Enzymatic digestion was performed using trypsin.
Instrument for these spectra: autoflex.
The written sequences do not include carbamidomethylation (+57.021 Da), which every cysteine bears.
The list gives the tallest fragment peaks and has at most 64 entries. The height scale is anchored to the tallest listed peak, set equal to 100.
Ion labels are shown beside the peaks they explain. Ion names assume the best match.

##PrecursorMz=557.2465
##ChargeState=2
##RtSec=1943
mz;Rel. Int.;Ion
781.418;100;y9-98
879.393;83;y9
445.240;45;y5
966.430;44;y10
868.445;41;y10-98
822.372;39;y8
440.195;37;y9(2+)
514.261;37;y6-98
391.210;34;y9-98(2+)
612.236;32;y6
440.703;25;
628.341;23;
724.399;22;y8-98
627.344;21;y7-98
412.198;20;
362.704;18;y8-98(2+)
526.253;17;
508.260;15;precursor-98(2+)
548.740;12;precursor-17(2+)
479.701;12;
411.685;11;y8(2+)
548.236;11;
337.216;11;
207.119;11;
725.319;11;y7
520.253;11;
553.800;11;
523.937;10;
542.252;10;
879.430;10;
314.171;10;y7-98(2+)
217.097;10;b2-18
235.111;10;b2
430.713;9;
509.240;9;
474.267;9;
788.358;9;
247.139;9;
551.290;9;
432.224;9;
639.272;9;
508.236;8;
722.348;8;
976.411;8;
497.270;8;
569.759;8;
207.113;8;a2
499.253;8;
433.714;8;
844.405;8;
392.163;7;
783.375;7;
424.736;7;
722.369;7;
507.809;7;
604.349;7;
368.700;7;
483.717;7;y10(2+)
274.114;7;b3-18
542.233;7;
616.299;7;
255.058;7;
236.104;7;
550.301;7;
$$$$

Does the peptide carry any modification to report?
Yes, this peptide has phosphorylation on S6.

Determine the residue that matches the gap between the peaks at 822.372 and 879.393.
The match is glycine (G): gap 57.021, residue mass 57.021.

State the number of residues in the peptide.
Residues: 11.

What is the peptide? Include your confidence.
FSGPLS(ph)PGGSK
Match confidence: very strong, 99%

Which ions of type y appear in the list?
y5, y6, y7, y8, y9 and y10.

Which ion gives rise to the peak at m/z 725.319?
At m/z 725.319 the ion is y7, which denotes the last 7 residues (LSPGGSK), charge 1+.

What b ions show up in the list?
b2.